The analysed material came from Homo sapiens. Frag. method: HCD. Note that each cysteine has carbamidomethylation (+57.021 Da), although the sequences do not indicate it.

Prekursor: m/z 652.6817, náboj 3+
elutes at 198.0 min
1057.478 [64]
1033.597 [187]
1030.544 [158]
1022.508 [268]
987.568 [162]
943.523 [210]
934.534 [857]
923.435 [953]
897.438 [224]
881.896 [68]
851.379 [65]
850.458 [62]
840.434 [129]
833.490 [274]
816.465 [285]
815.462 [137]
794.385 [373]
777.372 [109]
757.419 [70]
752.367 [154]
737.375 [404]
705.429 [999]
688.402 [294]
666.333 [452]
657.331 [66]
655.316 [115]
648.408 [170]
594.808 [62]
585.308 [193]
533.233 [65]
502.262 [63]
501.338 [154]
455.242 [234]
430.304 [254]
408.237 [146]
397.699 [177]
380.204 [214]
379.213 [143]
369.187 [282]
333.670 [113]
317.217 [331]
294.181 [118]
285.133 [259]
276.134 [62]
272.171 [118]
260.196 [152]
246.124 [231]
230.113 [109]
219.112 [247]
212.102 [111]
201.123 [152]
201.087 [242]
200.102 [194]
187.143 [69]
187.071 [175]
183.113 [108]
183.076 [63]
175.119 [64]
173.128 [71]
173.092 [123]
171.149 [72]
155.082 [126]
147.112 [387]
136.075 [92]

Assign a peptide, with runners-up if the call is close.
HFLGPNAGEVTQGFALGIK - high, 99%

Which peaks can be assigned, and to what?
147.112 y1, 155.082 internal-GP, 173.128 internal-VT-CO, 183.113 internal-VT-H2O, 187.071 internal-GE, 201.123 internal-VT, 212.102 internal-PN, 219.112 internal-FA, 230.113 internal-TQ, 260.196 y2, 276.134 internal-GFA, 285.133 b2, 317.217 y3, 333.670 b6^2, 369.187 b7^2, 380.204 b3-H2O, 397.699 b8^2, 430.304 y4, 455.242 b4, 501.338 y5, 648.408 y6, 666.333 b6, 688.402 y7-NH3, 705.429 y7, 737.375 b7, 777.372 b8-NH3, 794.385 b8, 816.465 y8-NH3, 833.490 y8, 923.435 b9, 934.534 y9, 1022.508 b10, 1033.597 y10

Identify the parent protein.
Thioredoxin reductase 2, mitochondrial (TXNRD2, Q9NNW7), residues 464 to 482.

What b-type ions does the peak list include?
b2, b4, b6, b7, b8, b9 and b10.

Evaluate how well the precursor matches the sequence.
Theoretical m/z 652.6828; mass error -1.6 ppm.

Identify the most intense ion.
That peak, m/z 705.429, is y7: the last 7 residues (GFALGIK), charge 1+.